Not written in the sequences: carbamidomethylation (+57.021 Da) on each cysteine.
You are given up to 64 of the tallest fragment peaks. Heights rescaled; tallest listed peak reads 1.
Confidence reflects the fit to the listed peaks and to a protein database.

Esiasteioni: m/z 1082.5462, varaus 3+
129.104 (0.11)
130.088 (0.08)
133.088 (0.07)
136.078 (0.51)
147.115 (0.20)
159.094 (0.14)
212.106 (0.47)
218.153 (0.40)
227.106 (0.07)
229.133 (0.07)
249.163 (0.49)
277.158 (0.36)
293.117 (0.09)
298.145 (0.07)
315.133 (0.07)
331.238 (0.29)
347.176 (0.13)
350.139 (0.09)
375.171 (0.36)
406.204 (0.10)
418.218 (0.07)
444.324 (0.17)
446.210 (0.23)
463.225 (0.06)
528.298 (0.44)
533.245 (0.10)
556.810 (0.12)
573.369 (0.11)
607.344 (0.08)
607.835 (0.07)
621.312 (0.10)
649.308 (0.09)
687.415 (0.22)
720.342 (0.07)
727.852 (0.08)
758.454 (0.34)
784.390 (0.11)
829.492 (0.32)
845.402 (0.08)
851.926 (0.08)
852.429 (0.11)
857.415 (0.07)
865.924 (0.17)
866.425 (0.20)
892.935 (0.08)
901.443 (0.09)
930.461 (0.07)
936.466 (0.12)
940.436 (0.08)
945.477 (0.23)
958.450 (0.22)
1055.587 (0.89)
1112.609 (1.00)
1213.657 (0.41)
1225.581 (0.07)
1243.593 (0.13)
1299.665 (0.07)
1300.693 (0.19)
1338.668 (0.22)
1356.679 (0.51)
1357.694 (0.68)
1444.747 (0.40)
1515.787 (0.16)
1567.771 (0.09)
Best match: IYEGWATHPTSLPNYASGSTGPEAANELLAK
Reliability: 0.99
Calculated mass: 3244.5677 Da
Precursor error: +15.1 ppm
Explained intensity: 93%
Bonds covered: 23 of 30
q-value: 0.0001
Protein: Glucose-6-phosphate 1-dehydrogenase (zwf, A0A1D2LZM3)
Taxon: Brochothrix thermosphacta
Fragment ions: 129.104 [y1-H2O]; 130.088 [y1-NH3]; 136.078 [immonium Y]; 147.115 [y1]; 159.094 [immonium W]; 212.106 [internal PN]; 218.153 [y2]; 227.106 [internal PE]; 249.163 [a2]; 277.158 [b2]; 293.117 [internal YE]; 298.145 [internal PEA]; 315.133 [internal ANE]; 331.238 [y3]; 350.139 [internal YEG]; 375.171 [internal PNY]; 406.204 [b3]; 444.324 [y4]; 446.210 [internal PNYA]; 463.225 [b4]; 528.298 [y10(2+)]; 533.245 [internal PNYAS]; 556.810 [y11(2+)]; 573.369 [y5]; 621.312 [a5]; 649.308 [b5]; 687.415 [y6]; 720.342 [b6]; 758.454 [y7]; 784.390 [b14(2+)]; 829.492 [y8]; 857.415 [b15-NH3(2+)]; 865.924 [b15(2+)]; 866.425 [b15(2+) 13C]; 892.935 [b16-NH3(2+)]; 901.443 [b16(2+)]; 930.461 [a8]; 936.466 [y19-H2O(2+)]; 940.436 [b8-H2O]; 945.477 [y19(2+)]; 958.450 [b8]; 1055.587 [y10]; 1112.609 [y11]; 1213.657 [y12]; 1225.581 [b11-H2O]; 1243.593 [b11]; 1300.693 [y13]; 1338.668 [b12-H2O]; 1356.679 [b12]; 1357.694 [b12 13C]; 1444.747 [y15]; 1515.787 [y16]; 1567.771 [b14]

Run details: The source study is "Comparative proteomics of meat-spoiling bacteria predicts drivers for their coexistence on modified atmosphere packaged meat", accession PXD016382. Sample conditions: material: bacterial cells; medium: meat simulation medium; time: exponential growth phase. The proteins had been digested by trypsin. How were the spectra acquired? On Q Exactive HF-X, using HCD.